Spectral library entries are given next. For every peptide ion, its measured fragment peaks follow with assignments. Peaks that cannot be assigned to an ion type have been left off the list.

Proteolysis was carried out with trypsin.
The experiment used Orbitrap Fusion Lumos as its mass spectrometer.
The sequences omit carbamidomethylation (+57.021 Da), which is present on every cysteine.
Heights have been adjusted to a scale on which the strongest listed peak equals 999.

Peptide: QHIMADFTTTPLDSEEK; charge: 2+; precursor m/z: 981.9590
183.149 69 internal PL-28
199.107 39 internal TP
211.144 47 internal PL
217.081 42 internal SE
223.155 60 internal HI-28
248.114 338 b(2)-18
249.098 932 b(2)-17
251.150 47 internal HI
258.144 97 y(2)-18
266.125 328 b(2)
276.155 75 y(2)
318.112 46 internal MAD
326.172 203 internal PLD
361.198 115 b(3)-18
362.183 500 b(3)-17
379.209 350 b(3)
387.187 55 y(3)-18
413.203 44 internal PLDS
492.233 272 y(4)
493.226 185 b(4)-17
542.244 101 internal PLDSE
564.266 87 b(5)-17
589.248 40 y(5)-18
607.258 228 y(5)
671.290 123 internal PLDSEE
678.302 107 b(6)-18
679.291 227 b(6)-17
720.339 44 y(6)
799.382 180 y(7)-18
817.394 999 y(7)
825.374 38 b(7)-18
900.433 35 y(8)-18
918.445 173 y(8)
1019.486 110 y(9)
1120.536 118 y(10)
1225.561 76 b(11)-18
1267.602 45 y(11)
1382.640 51 y(12)
1453.690 97 y(13)
1584.718 133 y(14)
1697.798 57 y(15)
Conf.: near certain, 99%

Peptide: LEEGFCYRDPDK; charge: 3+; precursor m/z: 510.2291
129.102 175 y(1)-18
130.086 144 y(1)-17
133.043 65 C(cam) immonium
136.076 94 Y immonium
147.113 307 y(1)
213.087 129 internal DP
215.139 715 a(2)
243.134 290 b(2)
262.140 252 y(2)
341.184 101 y(3)-18
359.193 999 y(3)
435.198 54 internal YRD
595.231 160 internal CYRD
630.319 129 y(5)
936.395 69 y(7)-17
953.418 411 y(7)
1100.483 208 y(8)
1157.505 539 y(9)
1268.539 301 y(10)-18
1286.549 450 y(10)
1397.583 296 y(11)-18
1415.593 178 y(11)
Conf.: near certain, 99%